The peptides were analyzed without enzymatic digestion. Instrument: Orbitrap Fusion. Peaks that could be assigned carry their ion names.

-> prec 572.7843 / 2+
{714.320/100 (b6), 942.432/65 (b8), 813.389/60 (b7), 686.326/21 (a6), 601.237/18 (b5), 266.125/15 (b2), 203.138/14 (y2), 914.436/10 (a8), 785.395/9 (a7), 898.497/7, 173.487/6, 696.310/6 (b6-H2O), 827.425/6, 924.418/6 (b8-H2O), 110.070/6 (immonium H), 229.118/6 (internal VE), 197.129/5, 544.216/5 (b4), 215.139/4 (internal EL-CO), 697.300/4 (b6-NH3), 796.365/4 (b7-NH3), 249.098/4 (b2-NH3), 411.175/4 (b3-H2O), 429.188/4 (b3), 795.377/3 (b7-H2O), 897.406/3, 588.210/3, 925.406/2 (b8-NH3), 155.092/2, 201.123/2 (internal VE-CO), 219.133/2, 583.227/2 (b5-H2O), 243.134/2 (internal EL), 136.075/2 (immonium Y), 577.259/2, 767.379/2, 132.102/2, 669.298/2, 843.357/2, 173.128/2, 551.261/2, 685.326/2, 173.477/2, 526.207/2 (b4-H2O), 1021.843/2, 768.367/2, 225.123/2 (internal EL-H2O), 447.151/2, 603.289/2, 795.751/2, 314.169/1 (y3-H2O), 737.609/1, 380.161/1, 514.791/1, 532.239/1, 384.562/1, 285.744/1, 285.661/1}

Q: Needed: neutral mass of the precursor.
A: A neutral mass of 1143.554 Da follows from (m/z − 1.00728) × 2.

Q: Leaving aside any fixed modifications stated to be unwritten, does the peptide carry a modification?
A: No modifications to list.

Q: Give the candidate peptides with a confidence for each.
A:
1) HQYDGLVELA (prob. 99%)

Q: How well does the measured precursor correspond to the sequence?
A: The mass error is -1.7 ppm, as the calculated m/z is 572.7853.

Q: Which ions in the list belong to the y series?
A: y2.

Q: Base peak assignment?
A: Identity of m/z 714.320: b6 - the first 6 residues (HQYDGL), charge 1+.

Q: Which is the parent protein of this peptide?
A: Sarcoplasmic/endoplasmic reticulum calcium ATPase 2 (ATP2A2, P16615), residues 405 to 414.